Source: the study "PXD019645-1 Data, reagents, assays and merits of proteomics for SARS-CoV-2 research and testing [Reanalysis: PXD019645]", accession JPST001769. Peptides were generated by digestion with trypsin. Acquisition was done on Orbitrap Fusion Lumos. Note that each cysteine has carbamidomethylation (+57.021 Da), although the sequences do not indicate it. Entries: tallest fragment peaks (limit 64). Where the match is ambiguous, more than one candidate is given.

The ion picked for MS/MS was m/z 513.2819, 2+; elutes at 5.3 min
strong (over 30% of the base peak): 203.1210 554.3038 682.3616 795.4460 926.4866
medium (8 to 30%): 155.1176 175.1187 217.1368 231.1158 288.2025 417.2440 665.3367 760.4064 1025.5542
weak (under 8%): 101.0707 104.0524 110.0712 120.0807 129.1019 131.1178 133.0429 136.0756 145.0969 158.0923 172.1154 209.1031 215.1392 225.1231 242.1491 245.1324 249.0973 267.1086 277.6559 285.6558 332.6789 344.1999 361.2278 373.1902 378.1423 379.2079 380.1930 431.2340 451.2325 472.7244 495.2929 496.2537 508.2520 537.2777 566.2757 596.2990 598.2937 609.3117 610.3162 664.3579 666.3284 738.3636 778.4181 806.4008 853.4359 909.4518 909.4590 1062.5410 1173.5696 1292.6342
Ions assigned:
- 101.0707: immonium Q
- 104.0524: immonium M
- 110.0712: immonium H
- 158.0923: y_1-17
- 175.1187: y_1
- 203.1210: a_2
- 217.1368: int. ML-28
- 231.1158: b_2
- 242.1491: int. LQ
- 245.1324: int. ML
- 249.0973: int. HE-18
- 267.1086: int. HE
- 277.6559: y_4(2+)
- 288.2025: y_2
- 332.6789: y_5-18(2+)
- 344.1999: b_3
- 373.1902: int. MLQ
- 379.2079: int. LQH
- 380.1930: int. HEL
- 417.2440: y_3
- 508.2520: int. LQHE
- 537.2777: y_4-17
- 554.3038: y_4
- 609.3117: b_5
- 664.3579: y_5-18
- 665.3367: y_5-17
- 682.3616: y_5
- 738.3636: b_6
- 778.4181: y_6-17
- 795.4460: y_6
- 909.4590: y_7-17
- 926.4866: y_7
- 1025.5542: prec
Putative IDs:
* VMLQHELR, confident
Backbone bonds with an ion: 7 of 7; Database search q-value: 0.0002; Order not fixed by the main ion series: none